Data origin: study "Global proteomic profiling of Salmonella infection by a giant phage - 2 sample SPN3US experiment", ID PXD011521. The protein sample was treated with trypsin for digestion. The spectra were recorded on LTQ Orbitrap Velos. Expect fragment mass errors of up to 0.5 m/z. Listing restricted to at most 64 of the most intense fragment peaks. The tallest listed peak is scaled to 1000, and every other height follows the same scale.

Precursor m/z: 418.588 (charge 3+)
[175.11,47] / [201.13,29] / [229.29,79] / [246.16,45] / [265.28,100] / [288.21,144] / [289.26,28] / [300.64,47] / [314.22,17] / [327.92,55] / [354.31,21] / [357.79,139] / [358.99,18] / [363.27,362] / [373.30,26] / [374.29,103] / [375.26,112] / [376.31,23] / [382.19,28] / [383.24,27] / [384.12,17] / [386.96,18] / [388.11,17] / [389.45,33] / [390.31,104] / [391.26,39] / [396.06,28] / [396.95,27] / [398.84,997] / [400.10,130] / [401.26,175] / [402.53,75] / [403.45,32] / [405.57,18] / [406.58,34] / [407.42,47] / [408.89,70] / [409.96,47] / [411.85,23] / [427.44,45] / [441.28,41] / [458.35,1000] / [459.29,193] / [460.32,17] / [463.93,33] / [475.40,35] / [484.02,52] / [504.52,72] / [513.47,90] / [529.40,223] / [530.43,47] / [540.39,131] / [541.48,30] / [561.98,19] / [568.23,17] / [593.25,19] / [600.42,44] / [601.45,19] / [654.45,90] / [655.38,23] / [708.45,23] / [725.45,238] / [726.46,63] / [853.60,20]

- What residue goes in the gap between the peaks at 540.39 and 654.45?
  The gap is 114.06, which matches asparagine (N), residue mass 114.04.

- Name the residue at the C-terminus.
  It is arginine (R).

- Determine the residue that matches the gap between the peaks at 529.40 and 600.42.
  Spacing 71.02 -> alanine (A), residue mass 71.04.

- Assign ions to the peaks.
  458.35 y4
398.84 b8++
363.27 b7++
725.45 b7
529.40 y5
459.29 y4 isotope
401.26 y3
288.21 y2
357.79 y7++
540.39 b5
265.28 y5++
654.45 b6
513.47 y10++
229.29 b2
726.46 b7 isotope
530.43 y5 isotope
175.11 y1
407.42 y8++
300.64 y6++
600.42 y6
463.93 y9++
541.48 b5 isotope
708.45 b7-NH3
655.38 b6 isotope
853.60 b9
601.45 y6 isotope

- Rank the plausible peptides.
  LDVLVNAAGILR
P(correct): 99%

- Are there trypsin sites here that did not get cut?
  Zero missed sites.

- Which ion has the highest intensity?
  mz=458.35; ion=y4; description=the last 4 residues (GILR), charge 1+

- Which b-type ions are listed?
  b2, b5, b6, b7, b8 and b9.